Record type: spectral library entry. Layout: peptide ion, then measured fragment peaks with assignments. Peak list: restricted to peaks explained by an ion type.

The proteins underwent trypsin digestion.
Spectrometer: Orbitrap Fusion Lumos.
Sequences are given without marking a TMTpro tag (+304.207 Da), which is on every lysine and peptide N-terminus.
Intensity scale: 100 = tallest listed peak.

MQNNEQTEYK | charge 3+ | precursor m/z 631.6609
m/z 203.103 I 7 "TE-28 internal"
m/z 226.082 I 6 "NE-18 internal"
m/z 231.097 I 7 "TE internal"
m/z 244.093 I 6 "NE internal"
m/z 305.215 I 16 "cleaved tag"
m/z 340.125 I 7 "NNE-18 internal"
m/z 358.135 I 5 "NNE internal"
m/z 408.260 I 12 "a1"
m/z 436.255 I 78 "b1"
m/z 451.321 I 90 "y1"
m/z 536.317 I 6 "a2"
m/z 564.315 I 49 "b2"
m/z 614.384 I 100 "y2"
m/z 650.361 I 7 "a3"
m/z 678.357 I 38 "b3"
m/z 725.416 I 9 "y3-18"
m/z 743.426 I 33 "y3"
m/z 764.401 I 3 "a4"
m/z 775.372 I 9 "b4-17"
m/z 792.399 I 33 "b4"
m/z 826.466 I 3 "y4-18"
m/z 844.473 I 32 "y4"
m/z 893.449 I 7 "a5"
m/z 904.419 I 8 "b5-17"
m/z 921.441 I 32 "b5"
m/z 955.508 I 5 "y5-17"
m/z 972.533 I 6 "y5"
m/z 1049.499 I 6 "b6"
Confidence in the match: confident, 99%

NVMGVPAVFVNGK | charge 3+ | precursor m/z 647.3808
m/z 268.165 I 26 "VPA internal"
m/z 305.214 I 15 "cleaved tag"
m/z 415.235 I 7 "PAVF internal"
m/z 419.258 I 10 "b1"
m/z 451.320 I 40 "y1"
m/z 508.342 I 41 "y2"
m/z 518.326 I 21 "b2"
m/z 622.385 I 60 "y3"
m/z 649.368 I 16 "b3"
m/z 706.388 I 99 "b4"
m/z 721.452 I 21 "y4"
m/z 777.460 I 20 "a5"
m/z 805.456 I 100 "b5"
m/z 868.520 I 10 "y5"
m/z 973.543 I 19 "b7"
m/z 1072.618 I 6 "b8"
Confidence in the match: confident, 99%

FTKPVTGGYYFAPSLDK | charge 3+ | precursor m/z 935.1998
m/z 305.214 I 15 "cleaved tag"
m/z 413.206 I 8 "PSLD internal"
m/z 424.287 I 5 "a1"
m/z 432.262 I 16 "y5(2+)"
m/z 451.320 I 66 "y1"
m/z 452.283 I 17 "b1"
m/z 493.319 I 26 "b3(2+)"
m/z 553.330 I 5 "b2"
m/z 566.347 I 31 "y2"
m/z 591.380 I 21 "b5(2+)"
m/z 641.901 I 19 "b6(2+)"
m/z 670.416 I 10 "b7(2+)"
m/z 679.430 I 14 "y3"
m/z 698.926 I 23 "b8(2+)"
m/z 766.461 I 44 "y4"
m/z 780.458 I 54 "b9(2+)"
m/z 861.990 I 44 "b10(2+)"
m/z 863.515 I 100 "y5"
m/z 971.041 I 23 "b12(2+)"
m/z 985.632 I 15 "b3"
m/z 1081.621 I 18 "y7"
m/z 1244.686 I 7 "y8"
m/z 1521.792 I 5 "y11"
m/z 1622.844 I 6 "y12"
Confidence in the match: confident, 99%